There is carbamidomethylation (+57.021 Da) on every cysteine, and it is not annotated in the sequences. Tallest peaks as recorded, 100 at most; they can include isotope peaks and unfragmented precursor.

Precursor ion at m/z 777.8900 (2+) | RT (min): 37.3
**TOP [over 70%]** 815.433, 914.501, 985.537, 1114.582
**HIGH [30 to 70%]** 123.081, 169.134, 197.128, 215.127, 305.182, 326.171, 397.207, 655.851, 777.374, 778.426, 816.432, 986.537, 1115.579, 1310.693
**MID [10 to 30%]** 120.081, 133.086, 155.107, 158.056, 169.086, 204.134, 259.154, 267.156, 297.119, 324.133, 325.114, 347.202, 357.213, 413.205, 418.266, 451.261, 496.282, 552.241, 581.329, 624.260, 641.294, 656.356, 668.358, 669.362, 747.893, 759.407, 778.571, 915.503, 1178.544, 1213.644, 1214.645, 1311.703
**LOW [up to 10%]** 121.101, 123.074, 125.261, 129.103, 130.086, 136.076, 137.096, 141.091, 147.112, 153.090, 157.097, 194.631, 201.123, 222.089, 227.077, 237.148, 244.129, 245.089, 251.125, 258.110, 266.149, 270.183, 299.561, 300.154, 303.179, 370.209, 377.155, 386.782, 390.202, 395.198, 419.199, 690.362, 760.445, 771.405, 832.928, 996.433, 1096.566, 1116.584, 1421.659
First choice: [+43.0058]-NSPVEAVFSYLTGK 0.99
Mods: carbamylation on the N-terminus
Elemental formula: C70H107N17O23
Monoisotopic mass: 1553.7726 Da
Matched intensity: 68%
Protein's organism: Homo sapiens
Precursor neutral mass: 1553.765 Da
Ions assigned: y10 1114.58, y7 815.43, y9 985.54, y8 914.50, y10+i 1115.58, y9+i 986.54, y3 305.18, PV-28 internal 169.13, y12 1310.69, y7+i 816.43, PVE internal 326.17, PVEA internal 397.21, y12(2+) 655.85, PV internal 197.13, y6 668.36, b6 641.29, y8+i 915.50, y11 1213.64, y12(2+)+i 656.36, y12+i 1311.70, y11+i 1214.65, imm F 120.08, y2 204.13, b3-17 325.11, b6-17 624.26, b1 158.06, y5 581.33, b5-18 552.24, y6+i 669.36, SPVE internal 413.21, b3-18 324.13, y4 418.27, y1-18 129.10, b2 245.09, y10-18 1096.57, y13-18(2+) 690.36, y10+2i 1116.58, y1 147.11, imm Y 136.08, VEA internal 300.15, b2-18 227.08, y1-17 130.09

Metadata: Species: Homo sapiens. Sample conditions: run type: fraction series; strain: HEK293; material: cells; fraction: 04. The sample was digested using trypsin. Fragmentation method: HCD.